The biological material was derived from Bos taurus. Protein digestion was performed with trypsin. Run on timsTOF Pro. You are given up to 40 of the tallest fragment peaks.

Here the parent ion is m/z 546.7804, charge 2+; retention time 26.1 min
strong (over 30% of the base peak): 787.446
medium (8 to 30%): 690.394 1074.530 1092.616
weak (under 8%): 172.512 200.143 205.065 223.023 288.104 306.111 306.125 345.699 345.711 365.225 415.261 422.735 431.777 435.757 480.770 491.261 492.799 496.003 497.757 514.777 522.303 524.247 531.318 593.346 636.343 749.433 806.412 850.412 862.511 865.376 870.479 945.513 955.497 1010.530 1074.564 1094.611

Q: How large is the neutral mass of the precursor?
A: It comes to 1091.546 Da, via (m/z − 1.00728) × 2.

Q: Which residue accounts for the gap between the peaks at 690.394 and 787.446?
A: Subtraction gives 97.052, which matches the residue mass of proline (P) (97.053).

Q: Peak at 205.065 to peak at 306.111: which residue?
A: That is a gap of 101.046, so it matches threonine (T) (residue mass 101.048).

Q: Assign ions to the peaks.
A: 522.303 = y4, 593.346 = y5, 690.394 = y6, 345.699 = y6^2, 787.446 = y7, 945.513 = y9, 205.065 = b2, 306.111 = b3, 870.479 = y8-H2O, 288.104 = b3-H2O, 514.777 = parent-CH4SO^2

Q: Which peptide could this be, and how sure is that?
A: M[Oxidation]GTPPAVFTR
Probability: 99%
Also possible: -

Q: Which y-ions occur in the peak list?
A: y4, y5, y6, y7 and y9.